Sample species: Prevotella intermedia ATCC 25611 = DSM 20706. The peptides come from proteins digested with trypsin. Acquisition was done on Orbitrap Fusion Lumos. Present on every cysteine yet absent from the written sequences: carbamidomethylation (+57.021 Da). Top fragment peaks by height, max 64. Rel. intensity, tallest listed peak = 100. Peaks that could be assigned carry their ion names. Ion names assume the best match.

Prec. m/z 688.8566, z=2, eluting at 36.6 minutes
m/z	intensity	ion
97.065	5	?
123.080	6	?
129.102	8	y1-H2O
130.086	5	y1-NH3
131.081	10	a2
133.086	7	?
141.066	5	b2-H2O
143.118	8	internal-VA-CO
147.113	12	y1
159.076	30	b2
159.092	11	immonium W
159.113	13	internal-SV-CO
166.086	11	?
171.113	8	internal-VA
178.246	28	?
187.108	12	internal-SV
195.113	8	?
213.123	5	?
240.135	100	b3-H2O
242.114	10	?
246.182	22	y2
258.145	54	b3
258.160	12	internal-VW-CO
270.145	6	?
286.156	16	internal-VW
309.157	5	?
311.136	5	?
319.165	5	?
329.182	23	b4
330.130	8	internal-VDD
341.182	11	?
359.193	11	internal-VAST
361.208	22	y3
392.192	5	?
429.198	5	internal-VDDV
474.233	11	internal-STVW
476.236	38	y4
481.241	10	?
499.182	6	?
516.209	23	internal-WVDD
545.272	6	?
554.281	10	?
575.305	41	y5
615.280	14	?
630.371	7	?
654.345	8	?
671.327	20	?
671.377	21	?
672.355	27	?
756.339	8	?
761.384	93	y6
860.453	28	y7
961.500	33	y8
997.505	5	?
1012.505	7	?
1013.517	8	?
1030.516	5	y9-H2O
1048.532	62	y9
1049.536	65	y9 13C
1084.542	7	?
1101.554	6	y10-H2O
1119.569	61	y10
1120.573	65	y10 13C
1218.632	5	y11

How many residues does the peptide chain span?
Residues: 13.

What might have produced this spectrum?
ASVASTVWVDDVK - almost certain

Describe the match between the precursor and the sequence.
Computed m/z 688.8564, giving +0.2 ppm error.